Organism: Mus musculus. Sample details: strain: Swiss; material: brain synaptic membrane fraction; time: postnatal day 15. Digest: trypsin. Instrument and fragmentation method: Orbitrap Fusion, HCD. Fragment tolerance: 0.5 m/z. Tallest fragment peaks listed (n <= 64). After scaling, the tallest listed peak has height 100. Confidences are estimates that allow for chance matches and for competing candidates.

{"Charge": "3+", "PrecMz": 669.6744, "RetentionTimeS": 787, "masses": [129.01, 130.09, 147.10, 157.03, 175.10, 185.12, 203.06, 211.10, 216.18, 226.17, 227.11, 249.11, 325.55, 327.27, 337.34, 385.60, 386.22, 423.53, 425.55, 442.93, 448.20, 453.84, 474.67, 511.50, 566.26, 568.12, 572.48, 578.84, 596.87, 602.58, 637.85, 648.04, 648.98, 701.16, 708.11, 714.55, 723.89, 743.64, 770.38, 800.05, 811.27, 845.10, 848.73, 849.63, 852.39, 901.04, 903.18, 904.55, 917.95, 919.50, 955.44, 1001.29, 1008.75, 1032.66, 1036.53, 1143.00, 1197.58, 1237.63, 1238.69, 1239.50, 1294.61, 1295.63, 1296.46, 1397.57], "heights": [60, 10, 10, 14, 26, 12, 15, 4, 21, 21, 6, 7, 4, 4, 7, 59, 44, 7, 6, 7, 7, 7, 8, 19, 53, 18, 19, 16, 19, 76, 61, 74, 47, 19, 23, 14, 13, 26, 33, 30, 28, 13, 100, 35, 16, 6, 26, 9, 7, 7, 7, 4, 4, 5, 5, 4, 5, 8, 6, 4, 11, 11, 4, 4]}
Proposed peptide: TTPSPKTPPGSGEPPKSGER
Assignment confidence: confident, 99%
Other possibilities: n/a
Modifications: none
Formula: C85H139N25O31
Precursor mass error: -2.7 ppm
Matched intensity: 35%
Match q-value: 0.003
Species: Mus musculus
Neutral mass: 2006.001 Da
Peak assignments:
157.03 y1-H2O
175.10 y1
185.12 b2-H2O
203.06 b2
337.34 y6²⁺
385.60 y7²⁺
448.20 y4
602.58 y18³⁺
648.04 y13²⁺
770.38 y7
811.27 y16²⁺
852.39 b18²⁺
903.18 y18²⁺
1197.58 y12
1237.63 b13
1238.69 b13 13C
1294.61 y13
1295.63 y13 13C